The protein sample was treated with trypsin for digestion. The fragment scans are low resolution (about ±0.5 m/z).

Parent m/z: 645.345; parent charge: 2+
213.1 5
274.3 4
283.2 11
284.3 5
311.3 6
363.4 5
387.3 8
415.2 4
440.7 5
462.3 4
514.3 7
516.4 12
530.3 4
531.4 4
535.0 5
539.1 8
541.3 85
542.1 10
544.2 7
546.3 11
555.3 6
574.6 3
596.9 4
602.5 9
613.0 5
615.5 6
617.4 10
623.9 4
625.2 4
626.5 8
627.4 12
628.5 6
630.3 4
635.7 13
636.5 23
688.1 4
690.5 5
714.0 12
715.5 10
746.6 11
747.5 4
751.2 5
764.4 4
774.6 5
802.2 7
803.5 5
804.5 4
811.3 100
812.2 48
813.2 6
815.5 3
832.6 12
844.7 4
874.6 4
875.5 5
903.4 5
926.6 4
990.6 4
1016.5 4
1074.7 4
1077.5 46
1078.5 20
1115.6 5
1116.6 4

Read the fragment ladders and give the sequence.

Precursor at m/z 645.345 and 2+, hence neutral mass 1288.675 Da.

y ladder (C-terminus first), start = water + proton (19.018):
y2 274.3: +255.3 = a gap that fits R + V (order open)
y4 516.4: +242.1 = a gap that fits E + L/I, or K/Q + N (order open)
y6 746.6: +230.2 = a gap that fits D + D, or E + T, or M + V (order open)
y8 990.6: +244.0 = a gap that fits D + E, or F + P, or L/I + M, or M(+15.99) + P (order open)
y9 1077.5: +86.9 = S
Between the last y ion and the whole peptide (MH+): 212.2 = a gap that fits D + P, or L/I + V (order open)

For the b series, read from the N-terminus and start from a proton (1.007):
b2 213.1: +212.1 = a gap that fits D + P, or L/I + V (order open)
b4 415.2: +202.1 = a gap that fits A + M, or C + V, or D + S, or T + T (order open)
b5 544.2: +129.0 = E
b ion 903.4: +359.2 = a stretch that the mass alone does not identify
b ion 1016.5: +113.1 = L/I
b ion 1115.6: +99.1 = V
Interval from the last b ion to the full peptide (MH+ less H2O): 156.1 = R

Joining the ladders at b 415.2 and y 990.6: 115.1 = D
Joining the ladders at b 903.4 and y 516.4: 129.1 = E

Combined: [gap 212.1]SDE[gap 230.2]ELVR. These steps give only the mass of each gap. Read L as L or I.

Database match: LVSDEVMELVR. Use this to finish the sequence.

The gap of 212.1 is LV, calculated 212.152.
The gap of 230.2 is VM, calculated 230.109.
Peptide mass: 1288.670 Da (calculated).

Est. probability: 99%
Assigned peaks:
  213.1 b2
  274.3 y2
  283.2 b3-NH3
  415.2 b4
  516.4 y4
  544.2 b5
  630.3 y5-NH3
  636.5 precursor-H2O²⁺
  746.6 y6
  747.5 y6 13C
  903.4 b8
  990.6 y8
  1016.5 b9
  1077.5 y9
  1078.5 y9 13C
  1115.6 b10
  1116.6 b10 13C